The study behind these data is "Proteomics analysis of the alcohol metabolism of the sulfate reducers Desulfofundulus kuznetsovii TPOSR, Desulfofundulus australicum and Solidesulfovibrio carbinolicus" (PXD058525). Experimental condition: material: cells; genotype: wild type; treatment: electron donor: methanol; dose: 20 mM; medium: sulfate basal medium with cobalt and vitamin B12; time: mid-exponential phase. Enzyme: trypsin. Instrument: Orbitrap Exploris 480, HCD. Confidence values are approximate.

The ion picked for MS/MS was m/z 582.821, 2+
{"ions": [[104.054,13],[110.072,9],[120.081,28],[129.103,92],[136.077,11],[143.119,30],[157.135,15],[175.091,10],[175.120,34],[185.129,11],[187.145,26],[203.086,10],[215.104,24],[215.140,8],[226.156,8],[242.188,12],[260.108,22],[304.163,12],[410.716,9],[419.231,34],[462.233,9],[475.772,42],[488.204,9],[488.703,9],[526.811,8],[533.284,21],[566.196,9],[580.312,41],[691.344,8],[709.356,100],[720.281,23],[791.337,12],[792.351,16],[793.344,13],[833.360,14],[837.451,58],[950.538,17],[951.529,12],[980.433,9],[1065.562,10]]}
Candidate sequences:
* VDIKEYLER (prob. 99%)
Mods: none; Elemental formula: C52H85N13O17; Monoisotopic mass: 1163.6186 Da; Share of listed intensity explained: 51%; Precursor neutral mass: 1163.627 Da
Peak labels:
Y immonium: 136.077
y1+: 175.120
b2+: 215.104
internal-IK: 242.188
y2+: 304.163
y6-NH3++: 410.716
y6++: 419.231
y7++: 475.772
y8++: 533.284
y4+: 580.312
y5-H2O+: 691.344
y5+: 709.356
y6+: 837.451
y7+: 950.538
y8+: 1065.562